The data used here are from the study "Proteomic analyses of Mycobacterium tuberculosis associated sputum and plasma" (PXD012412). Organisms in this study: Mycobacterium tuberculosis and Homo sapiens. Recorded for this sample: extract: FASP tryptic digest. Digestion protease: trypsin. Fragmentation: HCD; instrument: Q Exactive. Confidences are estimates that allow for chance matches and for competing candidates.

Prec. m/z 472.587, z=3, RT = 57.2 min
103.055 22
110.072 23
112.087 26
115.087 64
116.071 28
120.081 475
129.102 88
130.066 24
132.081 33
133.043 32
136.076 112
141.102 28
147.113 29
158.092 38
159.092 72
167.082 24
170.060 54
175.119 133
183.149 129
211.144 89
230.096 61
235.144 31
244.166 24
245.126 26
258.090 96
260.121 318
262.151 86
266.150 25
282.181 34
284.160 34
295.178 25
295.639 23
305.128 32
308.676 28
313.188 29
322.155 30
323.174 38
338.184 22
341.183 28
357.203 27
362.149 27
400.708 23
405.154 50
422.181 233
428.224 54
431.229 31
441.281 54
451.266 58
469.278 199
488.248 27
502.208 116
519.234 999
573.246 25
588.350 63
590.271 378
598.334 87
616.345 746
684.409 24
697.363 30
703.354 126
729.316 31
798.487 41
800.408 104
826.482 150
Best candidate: KGPSVFPLAPC(cam)SR
How sure: 0.99
Mods: carbamidomethylation on C11 | Molecular formula: C63H102N18O17S | Theoretical neutral mass: 1414.7391 Da | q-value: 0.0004 | Measured neutral mass: 1414.739 Da | Residues whose order the peaks leave open: K1-V5
Peak labels: 112.087 imm(R-NH3) | 120.081 imm(F) | 133.043 imm(C(cam)) | 158.092 y1-NH3 | 175.119 y1 | 183.149 int PL-CO | 211.144 int PL | 230.096 int PC(cam)-CO | 235.144 b5^2 | 245.126 y2-NH3 | 258.090 int PC(cam) | 260.121 y4^2 | 262.151 y2 | 266.150 b3-NH3 | 282.181 int PLA | 284.160 int PSV | 295.639 y5^2 | 308.676 b6^2 | 341.183 int GPSV | 357.203 b7^2 | 400.708 y7^2 | 405.154 y3-NH3 | 422.181 y3 | 431.229 int PSVF | 441.281 a5 | 451.266 b5-H2O | 469.278 b5 | 502.208 y4-NH3 | 519.234 y4 | 573.246 y5-NH3 | 588.350 a6 | 590.271 y5 | 598.334 b6-H2O | 616.345 b6 | 703.354 y6 | 798.487 a8 | 800.408 y7 | 826.482 b8